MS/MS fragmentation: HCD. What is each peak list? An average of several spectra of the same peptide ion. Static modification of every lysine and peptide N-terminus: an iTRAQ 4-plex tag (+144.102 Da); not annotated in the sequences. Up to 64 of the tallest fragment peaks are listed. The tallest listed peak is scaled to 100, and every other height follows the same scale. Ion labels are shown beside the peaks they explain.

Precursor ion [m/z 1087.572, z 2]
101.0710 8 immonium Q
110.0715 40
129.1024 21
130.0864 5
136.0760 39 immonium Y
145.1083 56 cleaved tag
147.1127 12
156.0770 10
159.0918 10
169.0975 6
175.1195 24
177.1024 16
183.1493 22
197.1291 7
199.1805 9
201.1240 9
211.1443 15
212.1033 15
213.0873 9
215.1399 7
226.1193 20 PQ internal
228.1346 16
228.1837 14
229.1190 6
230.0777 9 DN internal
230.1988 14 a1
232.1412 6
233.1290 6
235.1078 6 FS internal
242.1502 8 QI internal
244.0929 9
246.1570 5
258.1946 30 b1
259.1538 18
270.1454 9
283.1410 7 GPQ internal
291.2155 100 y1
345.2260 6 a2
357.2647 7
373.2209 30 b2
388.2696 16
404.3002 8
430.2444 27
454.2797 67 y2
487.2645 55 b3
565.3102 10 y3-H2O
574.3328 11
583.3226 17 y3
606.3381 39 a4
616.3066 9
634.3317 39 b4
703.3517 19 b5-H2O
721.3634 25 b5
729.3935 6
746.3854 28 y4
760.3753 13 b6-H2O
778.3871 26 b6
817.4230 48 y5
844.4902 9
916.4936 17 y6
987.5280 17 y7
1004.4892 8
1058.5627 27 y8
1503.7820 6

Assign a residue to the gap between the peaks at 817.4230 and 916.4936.
The interval measures 99.0706 and matches valine (V), residue mass 99.0684.

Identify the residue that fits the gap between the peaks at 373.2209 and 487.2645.
The match is asparagine (N): gap 114.0436, residue mass 114.0429.

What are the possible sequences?
  LDNFSGPQIAAVAYEYK (very high)

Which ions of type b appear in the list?
b1, b2, b3, b4, b5 and b6.

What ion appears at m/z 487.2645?
The ion observed at m/z 487.2645 is b3. It represents the first 3 residues (LDN), charge 1+.

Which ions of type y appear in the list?
y1, y2, y3, y4, y5, y6, y7 and y8.